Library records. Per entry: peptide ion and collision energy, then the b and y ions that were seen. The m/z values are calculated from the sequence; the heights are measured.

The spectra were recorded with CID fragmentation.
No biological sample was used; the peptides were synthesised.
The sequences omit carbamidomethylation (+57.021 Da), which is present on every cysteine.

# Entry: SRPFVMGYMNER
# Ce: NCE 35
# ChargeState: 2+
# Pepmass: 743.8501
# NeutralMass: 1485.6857
244.140 / 176 (b(2))
304.162 / 18 (y(2))
341.193 / 25 (b(3))
385.169 / 23 (y(6)^2)
388.200 / 21 (b(7)^2)
418.204 / 81 (y(3))
450.689 / 17 (y(7)^2)
488.262 / 51 (b(4))
500.223 / 9 (y(8)^2)
535.252 / 17 (b(9)^2)
549.245 / 54 (y(4))
573.757 / 8 (y(9)^2)
587.330 / 103 (b(5))
592.273 / 25 (b(10)^2)
622.284 / 104 (y(10)^2)
656.794 / 49 (b(11)^2)
700.334 / 118 (y(11)^2)
712.308 / 562 (y(5))
718.370 / 106 (b(6))
769.330 / 203 (y(6))
775.392 / 58 (b(7))
900.370 / 293 (y(7))
938.455 / 115 (b(8))
999.439 / 167 (y(8))
1069.496 / 113 (b(9))
1146.507 / 71 (y(9))
1183.539 / 71 (b(10))
1243.560 / 999 (y(10))
1312.581 / 310 (b(11))

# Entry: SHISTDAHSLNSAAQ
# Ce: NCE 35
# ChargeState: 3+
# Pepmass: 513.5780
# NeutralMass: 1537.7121
147.076 / 24 (y(1))
213.111 / 1 (b(4)^2)
218.114 / 52 (y(2))
225.098 / 4 (b(2))
289.151 / 3 (y(3))
321.148 / 1 (b(6)^2)
338.182 / 3 (b(3))
376.183 / 8 (y(4))
414.204 / 1 (y(8)^2)
425.196 / 4 (b(8)^2)
425.214 / 4 (b(4))
449.723 / 10 (y(9)^2)
468.712 / 2 (b(9)^2)
490.226 / 3 (y(5))
507.236 / 9 (y(10)^2)
525.254 / 4 (b(10)^2)
526.262 / 1 (b(5))
557.760 / 1 (y(11)^2)
582.276 / 28 (b(11)^2)
601.276 / 3 (y(12)^2)
603.310 / 1 (y(6))
625.792 / 33 (b(12)^2)
641.289 / 9 (b(6))
657.818 / 5 (y(13)^2)
661.310 / 308 (b(13)^2)
690.342 / 2 (y(7))
696.829 / 999 (b(14)^2)
712.326 / 1 (b(7))
726.347 / 1 (y(14)^2)
827.401 / 1 (y(8))
849.385 / 1 (b(8))
898.438 / 1 (y(9))
936.417 / 1 (b(9))
1049.501 / 1 (b(10))
1163.544 / 1 (b(11))

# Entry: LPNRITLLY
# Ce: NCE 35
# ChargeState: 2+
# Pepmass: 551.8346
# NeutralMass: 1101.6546
182.081 / 180 (y(1))
211.144 / 11 (b(2))
241.148 / 7 (b(4)^2)
295.165 / 245 (y(2))
297.690 / 3 (b(5)^2)
325.187 / 35 (b(3))
348.214 / 50 (b(6)^2)
404.756 / 561 (b(7)^2)
408.249 / 40 (y(3))
461.298 / 999 (b(8)^2)
481.288 / 85 (b(4))
495.293 / 246 (y(8)^2)
509.297 / 36 (y(4))
594.372 / 149 (b(5))
622.381 / 7 (y(5))
695.420 / 189 (b(6))
778.482 / 15 (y(6))
808.504 / 657 (b(7))
892.525 / 43 (y(7))
921.588 / 473 (b(8))
989.578 / 23 (y(8))

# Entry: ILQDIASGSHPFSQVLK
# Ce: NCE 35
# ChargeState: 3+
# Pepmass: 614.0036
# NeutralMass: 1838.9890
227.175 / 87 (b(2))
244.166 / 10 (y(4)^2)
260.197 / 5 (y(2))
355.234 / 57 (b(3))
359.265 / 4 (y(3))
361.216 / 1 (y(6)^2)
409.742 / 20 (y(7)^2)
470.261 / 50 (b(4))
478.272 / 22 (y(8)^2)
487.324 / 4 (y(4))
511.767 / 8 (b(10)^2)
521.788 / 18 (y(9)^2)
560.293 / 5 (b(11)^2)
574.356 / 6 (y(5))
583.345 / 86 (b(5))
593.814 / 122 (y(11)^2)
629.333 / 289 (y(12)^2)
654.382 / 35 (b(6))
677.344 / 4 (b(13)^2)
685.875 / 85 (y(13)^2)
721.424 / 6 (y(6))
741.373 / 21 (b(14)^2)
741.414 / 21 (b(7))
743.388 / 383 (y(14)^2)
790.907 / 11 (b(15)^2)
807.418 / 999 (y(15)^2)
818.477 / 41 (y(7))
847.449 / 7 (b(16)^2)
863.960 / 206 (y(16)^2)
885.468 / 6 (b(9))
955.536 / 5 (y(8))
1022.527 / 5 (b(10))
1042.568 / 2 (y(9))
1099.589 / 4 (y(10))
1186.621 / 3 (y(11))
1257.659 / 2 (y(12))
1353.680 / 1 (b(13))
1485.770 / 1 (y(14))

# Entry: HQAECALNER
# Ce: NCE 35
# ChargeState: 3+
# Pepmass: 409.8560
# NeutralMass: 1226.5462
169.085 / 1 (b(3)^2)
175.119 / 38 (y(1))
209.606 / 28 (y(3)^2)
233.606 / 35 (b(4)^2)
266.125 / 319 (b(2))
266.148 / 319 (y(4)^2)
301.666 / 85 (y(5)^2)
304.162 / 735 (y(2))
313.621 / 504 (b(5)^2)
337.162 / 42 (b(3))
349.140 / 976 (b(6)^2)
381.682 / 204 (y(6)^2)
405.682 / 2 (b(7)^2)
418.204 / 902 (y(3))
446.203 / 11 (y(7)^2)
462.703 / 82 (b(8)^2)
466.204 / 169 (b(4))
527.225 / 26 (b(9)^2)
531.289 / 999 (y(4))
545.751 / 9 (y(9)^2)
602.326 / 292 (y(5))
626.235 / 154 (b(5))
697.272 / 364 (b(6))
762.356 / 25 (y(6))
810.356 / 20 (b(7))

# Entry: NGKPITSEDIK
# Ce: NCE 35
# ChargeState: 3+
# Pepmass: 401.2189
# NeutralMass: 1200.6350
147.113 / 32 (y(1))
172.072 / 37 (b(2))
188.116 / 2 (y(3)^2)
199.113 / 26 (b(4)^2)
252.637 / 20 (y(4)^2)
255.655 / 44 (b(5)^2)
260.197 / 920 (y(2))
296.153 / 456 (y(5)^2)
300.167 / 56 (b(3))
306.179 / 526 (b(6)^2)
346.677 / 293 (y(6)^2)
349.695 / 77 (b(7)^2)
375.224 / 334 (y(3))
397.219 / 2 (b(4))
414.217 / 51 (b(8)^2)
451.745 / 207 (y(8)^2)
471.730 / 999 (b(9)^2)
504.266 / 233 (y(4))
510.303 / 264 (b(5))
515.793 / 128 (y(9)^2)
528.272 / 29 (b(10)^2)
544.303 / 356 (y(10)^2)
591.298 / 915 (y(5))
611.351 / 149 (b(6))
692.346 / 215 (y(6))
698.383 / 18 (b(7))
805.430 / 5 (y(7))
827.426 / 2 (b(8))
902.483 / 78 (y(8))
942.453 / 5 (b(9))

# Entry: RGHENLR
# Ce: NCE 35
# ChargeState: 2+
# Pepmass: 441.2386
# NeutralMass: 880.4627
175.119 / 645 (y(1))
214.130 / 43 (b(2))
240.619 / 28 (b(4)^2)
266.148 / 61 (y(4)^2)
288.203 / 175 (y(2))
297.641 / 877 (b(5)^2)
334.677 / 248 (y(5)^2)
351.189 / 366 (b(3))
354.183 / 251 (b(6)^2)
363.188 / 520 (y(6)^2)
402.246 / 999 (y(3))
480.231 / 482 (b(4))
531.289 / 171 (y(4))
594.274 / 350 (b(5))
668.347 / 337 (y(5))
707.358 / 717 (b(6))
725.369 / 622 (y(6))

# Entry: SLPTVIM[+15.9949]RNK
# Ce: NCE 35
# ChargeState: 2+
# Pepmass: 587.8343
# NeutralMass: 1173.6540
201.123 / 266 (b(2))
261.156 / 157 (y(2))
298.176 / 268 (b(3))
388.726 / 57 (y(6)^2)
399.224 / 109 (b(4))
417.257 / 377 (y(3))
439.250 / 85 (y(7)^2)
457.760 / 131 (b(8)^2)
498.292 / 160 (b(5))
514.781 / 37 (b(9)^2)
564.292 / 575 (y(4))
611.376 / 69 (b(6))
677.376 / 999 (y(5))
758.412 / 87 (b(7))
776.445 / 363 (y(6))
877.492 / 197 (y(7))
914.513 / 34 (b(8))
974.545 / 416 (y(8))
1028.556 / 35 (b(9))

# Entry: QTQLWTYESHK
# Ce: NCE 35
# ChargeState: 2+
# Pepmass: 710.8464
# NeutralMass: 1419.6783
230.114 / 41 (b(2))
284.172 / 52 (y(2))
358.172 / 78 (b(3))
371.204 / 166 (y(3))
471.256 / 130 (b(4))
475.722 / 14 (y(7)^2)
500.246 / 207 (y(4))
532.264 / 67 (y(8)^2)
596.293 / 134 (y(9)^2)
637.794 / 162 (b(10)^2)
646.817 / 259 (y(10)^2)
657.336 / 208 (b(5))
663.310 / 359 (y(5))
758.383 / 80 (b(6))
764.357 / 999 (y(6))
921.446 / 37 (b(7))
950.437 / 934 (y(7))
1050.489 / 45 (b(8))
1063.521 / 317 (y(8))
1137.521 / 23 (b(9))
1191.579 / 159 (y(9))
1274.580 / 52 (b(10))
1292.627 / 17 (y(10))